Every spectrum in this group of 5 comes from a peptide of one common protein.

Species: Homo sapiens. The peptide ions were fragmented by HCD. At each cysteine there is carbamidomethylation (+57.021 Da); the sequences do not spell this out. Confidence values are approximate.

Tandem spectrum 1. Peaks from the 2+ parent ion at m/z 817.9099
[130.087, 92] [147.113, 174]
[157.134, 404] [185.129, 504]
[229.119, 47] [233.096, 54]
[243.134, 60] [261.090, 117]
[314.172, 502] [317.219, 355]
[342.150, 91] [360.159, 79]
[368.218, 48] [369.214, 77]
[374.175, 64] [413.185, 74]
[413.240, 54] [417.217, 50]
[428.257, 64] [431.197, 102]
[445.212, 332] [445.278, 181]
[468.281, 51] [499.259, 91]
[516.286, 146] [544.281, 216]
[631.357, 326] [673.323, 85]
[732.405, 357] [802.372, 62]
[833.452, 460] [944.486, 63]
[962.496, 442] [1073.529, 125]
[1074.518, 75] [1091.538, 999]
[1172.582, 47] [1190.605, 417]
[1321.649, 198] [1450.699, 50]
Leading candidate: ALEMVEETTWQGLK 99%
Explained peaks: {"y1-NH3": 130.09, "y1": 147.11, "a2": 157.13, "b2": 185.13, "internal-VE": 229.12, "internal-EM-CO": 233.10, "internal-LE": 243.13, "internal-EM": 261.09, "b3": 314.17, "y3": 317.22, "internal-EMV-H2O": 342.15, "internal-EMV": 360.16, "internal-LEM": 374.18, "a4": 417.22, "b4": 445.21, "y4": 445.28, "a5": 516.29, "b5": 544.28, "y5": 631.36, "b6": 673.32, "y6": 732.41, "b7": 802.37, "y7": 833.45, "y8-H2O": 944.49, "y8": 962.50, "y9-H2O": 1073.53, "y9-NH3": 1074.52, "y9": 1091.54, "y10": 1190.61, "y11": 1321.65, "y12": 1450.70}

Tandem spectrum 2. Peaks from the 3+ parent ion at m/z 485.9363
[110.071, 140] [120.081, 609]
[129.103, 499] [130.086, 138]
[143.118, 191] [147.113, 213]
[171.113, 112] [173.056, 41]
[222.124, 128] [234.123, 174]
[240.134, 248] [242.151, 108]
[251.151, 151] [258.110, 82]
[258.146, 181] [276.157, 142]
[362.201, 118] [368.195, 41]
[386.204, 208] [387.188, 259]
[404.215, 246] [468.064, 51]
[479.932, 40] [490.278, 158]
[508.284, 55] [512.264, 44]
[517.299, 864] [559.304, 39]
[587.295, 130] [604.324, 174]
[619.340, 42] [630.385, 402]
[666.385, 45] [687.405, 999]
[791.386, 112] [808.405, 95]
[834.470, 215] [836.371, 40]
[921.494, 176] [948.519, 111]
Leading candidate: EKIHNFGLIQEK 99%
Explained peaks: {"imm. H": 110.07, "imm. F": 120.08, "y1-H2O": 129.10, "y1-NH3": 130.09, "internal-GL-CO": 143.12, "y1": 147.11, "internal-GL": 171.11, "b2-H2O": 240.13, "internal-IQ": 242.15, "internal-IH": 251.15, "internal-QE": 258.11, "b2": 258.15, "y2": 276.16, "y3-H2O": 386.20, "y3-NH3": 387.19, "y3": 404.22, "precursor-H2O^3": 479.93, "b4-H2O": 490.28, "b4": 508.28, "internal-IHNF": 512.26, "y4": 517.30, "b5-H2O": 604.32, "y5": 630.39, "y6": 687.41, "b7-H2O": 808.41, "y7": 834.47, "b8-H2O": 921.49, "y8": 948.52}

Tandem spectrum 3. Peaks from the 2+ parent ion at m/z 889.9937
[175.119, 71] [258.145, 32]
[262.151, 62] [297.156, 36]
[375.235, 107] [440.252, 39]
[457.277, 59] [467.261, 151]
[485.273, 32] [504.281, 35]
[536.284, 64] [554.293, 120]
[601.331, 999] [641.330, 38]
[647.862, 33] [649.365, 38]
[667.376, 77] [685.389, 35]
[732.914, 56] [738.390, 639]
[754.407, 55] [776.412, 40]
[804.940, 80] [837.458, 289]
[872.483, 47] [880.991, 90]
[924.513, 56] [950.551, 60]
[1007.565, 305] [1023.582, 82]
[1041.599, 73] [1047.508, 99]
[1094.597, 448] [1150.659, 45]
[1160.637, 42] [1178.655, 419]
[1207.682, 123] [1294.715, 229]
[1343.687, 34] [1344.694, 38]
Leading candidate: GLGSGLSLSGLVHPELSR 99%
Explained peaks: {"y1": 175.12, "internal-LGS": 258.15, "y2": 262.15, "b4-H2O": 297.16, "y3": 375.24, "a6": 457.28, "b6-H2O": 467.26, "b6": 485.27, "y4": 504.28, "b7-H2O": 554.29, "y5": 601.33, "y12^2": 647.86, "b8-H2O": 667.38, "b8": 685.39, "y14^2": 732.91, "y6": 738.39, "b9-H2O": 754.41, "y16^2": 804.94, "y7": 837.46, "precursor-H2O^2": 880.99, "b11-H2O": 924.51, "y8": 950.55, "y9": 1007.57, "b12-H2O": 1023.58, "b12": 1041.60, "y10": 1094.60, "a13": 1150.66, "b13-H2O": 1160.64, "b13": 1178.66, "y11": 1207.68, "y12": 1294.72}

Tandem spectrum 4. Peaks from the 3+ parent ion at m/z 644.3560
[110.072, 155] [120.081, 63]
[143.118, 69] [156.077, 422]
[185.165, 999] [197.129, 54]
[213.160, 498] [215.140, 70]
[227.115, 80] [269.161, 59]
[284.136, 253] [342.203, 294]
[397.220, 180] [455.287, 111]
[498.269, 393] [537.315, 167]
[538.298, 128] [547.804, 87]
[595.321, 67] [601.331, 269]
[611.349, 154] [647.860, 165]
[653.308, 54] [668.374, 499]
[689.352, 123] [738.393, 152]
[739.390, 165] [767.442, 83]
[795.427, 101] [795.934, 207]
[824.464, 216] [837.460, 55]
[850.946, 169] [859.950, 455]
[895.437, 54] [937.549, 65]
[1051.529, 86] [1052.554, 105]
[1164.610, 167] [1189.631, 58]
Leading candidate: LVEIVGMHDLGVGITLGAH 99%
Explained peaks: {"imm. H": 110.07, "y1": 156.08, "a2": 185.17, "internal-IT-H2O": 197.13, "b2": 213.16, "internal-IT": 215.14, "y2": 227.12, "y3": 284.14, "b3": 342.20, "y4": 397.22, "b4": 455.29, "y5": 498.27, "y12^2": 595.32, "y6": 611.35, "y7": 668.37, "y14^2": 689.35, "y8": 767.44, "y16^2": 795.43, "y9": 824.46, "y17-H2O^2": 850.95, "y17^2": 859.95, "y10": 937.55, "b11": 1164.61, "y12": 1189.63}

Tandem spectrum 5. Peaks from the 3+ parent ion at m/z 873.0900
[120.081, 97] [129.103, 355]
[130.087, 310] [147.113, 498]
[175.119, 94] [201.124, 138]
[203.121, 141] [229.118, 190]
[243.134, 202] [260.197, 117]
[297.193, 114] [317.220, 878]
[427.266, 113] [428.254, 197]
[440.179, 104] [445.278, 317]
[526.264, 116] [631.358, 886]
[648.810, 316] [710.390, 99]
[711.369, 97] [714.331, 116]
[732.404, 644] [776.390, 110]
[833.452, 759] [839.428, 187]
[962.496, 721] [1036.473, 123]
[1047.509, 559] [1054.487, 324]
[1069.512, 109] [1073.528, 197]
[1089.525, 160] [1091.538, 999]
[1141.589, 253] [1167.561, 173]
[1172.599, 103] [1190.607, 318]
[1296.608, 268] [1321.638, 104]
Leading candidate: EVNDPAKNDALEMVEETTWQGLK 99%
Explained peaks: {"y1-H2O": 129.10, "y1-NH3": 130.09, "y1": 147.11, "a2": 201.12, "b2": 229.12, "internal-LE": 243.13, "y2": 260.20, "internal-PAK": 297.19, "y3": 317.22, "y4-H2O": 427.27, "y4-NH3": 428.25, "b4-H2O": 440.18, "y4": 445.28, "internal-PAKND": 526.26, "y5": 631.36, "b12^2": 648.81, "b13^2": 714.33, "y6": 732.40, "y7": 833.45, "y8": 962.50, "b10-H2O": 1036.47, "b10": 1054.49, "y9-H2O": 1073.53, "y9": 1091.54, "b11": 1167.56, "y10-H2O": 1172.60, "y10": 1190.61, "b12": 1296.61, "y11": 1321.64}

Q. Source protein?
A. Very long-chain specific acyl-CoA dehydrogenase, mitochondrial (ACADVL, P49748).

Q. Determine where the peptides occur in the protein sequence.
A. EVNDPAKNDALEMVEETTWQGLK (115-137), ALEMVEETTWQGLK (124-137), LVEIVGMHDLGVGITLGAH (163-181), EKIHNFGLIQEK (371-382), GLGSGLSLSGLVHPELSR (514-531).

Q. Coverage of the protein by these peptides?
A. Covered residues: 72/655 (11%).